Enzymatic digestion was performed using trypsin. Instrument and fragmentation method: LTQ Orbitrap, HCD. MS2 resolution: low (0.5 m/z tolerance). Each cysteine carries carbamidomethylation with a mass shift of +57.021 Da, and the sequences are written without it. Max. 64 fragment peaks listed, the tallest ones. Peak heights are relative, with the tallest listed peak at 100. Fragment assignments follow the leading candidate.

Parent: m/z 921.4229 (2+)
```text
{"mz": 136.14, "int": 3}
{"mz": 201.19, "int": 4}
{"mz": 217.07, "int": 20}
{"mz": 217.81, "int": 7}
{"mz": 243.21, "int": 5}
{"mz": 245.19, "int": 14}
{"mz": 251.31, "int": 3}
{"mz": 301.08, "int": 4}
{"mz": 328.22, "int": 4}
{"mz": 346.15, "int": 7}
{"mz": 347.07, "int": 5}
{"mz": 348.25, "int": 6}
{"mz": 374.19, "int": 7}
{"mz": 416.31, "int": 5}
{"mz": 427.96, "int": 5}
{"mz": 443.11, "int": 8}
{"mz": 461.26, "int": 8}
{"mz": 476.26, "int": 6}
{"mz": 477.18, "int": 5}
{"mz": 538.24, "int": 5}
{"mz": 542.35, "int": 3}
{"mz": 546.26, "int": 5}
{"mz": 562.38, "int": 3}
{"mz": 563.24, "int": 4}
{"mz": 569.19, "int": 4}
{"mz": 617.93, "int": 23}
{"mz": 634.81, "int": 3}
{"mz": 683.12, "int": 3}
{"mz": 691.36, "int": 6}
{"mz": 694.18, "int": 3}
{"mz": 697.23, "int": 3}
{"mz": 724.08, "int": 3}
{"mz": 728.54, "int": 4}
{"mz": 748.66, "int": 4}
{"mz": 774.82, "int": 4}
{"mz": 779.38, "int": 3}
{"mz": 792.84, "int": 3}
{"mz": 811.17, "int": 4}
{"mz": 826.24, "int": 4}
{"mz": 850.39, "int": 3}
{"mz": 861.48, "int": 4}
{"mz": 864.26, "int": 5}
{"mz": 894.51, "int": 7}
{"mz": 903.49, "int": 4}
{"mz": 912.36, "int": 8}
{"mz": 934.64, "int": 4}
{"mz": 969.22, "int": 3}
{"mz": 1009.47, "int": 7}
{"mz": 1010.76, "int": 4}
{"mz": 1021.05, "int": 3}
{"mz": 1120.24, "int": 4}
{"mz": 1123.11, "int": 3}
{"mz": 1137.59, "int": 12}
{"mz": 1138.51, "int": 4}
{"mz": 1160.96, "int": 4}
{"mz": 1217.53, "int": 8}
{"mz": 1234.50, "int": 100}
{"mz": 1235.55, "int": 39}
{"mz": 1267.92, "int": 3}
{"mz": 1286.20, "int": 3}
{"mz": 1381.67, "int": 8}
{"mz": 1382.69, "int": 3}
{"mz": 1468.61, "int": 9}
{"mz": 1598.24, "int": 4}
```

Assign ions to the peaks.
* 538.24 = y4
* 779.38 = y6
* 894.51 = y7
* 1009.47 = y8
* 1137.59 = y9
* 1234.50 = y10
* 617.93 = y10(2+)
* 1381.67 = y11
* 691.36 = y11(2+)
* 1468.61 = y12
* 245.19 = b2
* 374.19 = b3
* 461.26 = b4
* 1217.53 = y10-17
* 443.11 = b4-18
* 217.07 = a2
* 346.15 = a3
* 912.36 = p-18(2+)
* 1138.51 = y9 isotope
* 1235.55 = y10 isotope
* 1382.69 = y11 isotope

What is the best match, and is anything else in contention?
MLESFPQDDLQEFSR - 99%

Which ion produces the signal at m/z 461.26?
Ion b4 is the peak at m/z 461.26: the first 4 residues (MLES), charge 1+.

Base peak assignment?
m/z 1234.50, ion y10, the last 10 residues (PQDDLQEFSR), charge 1+.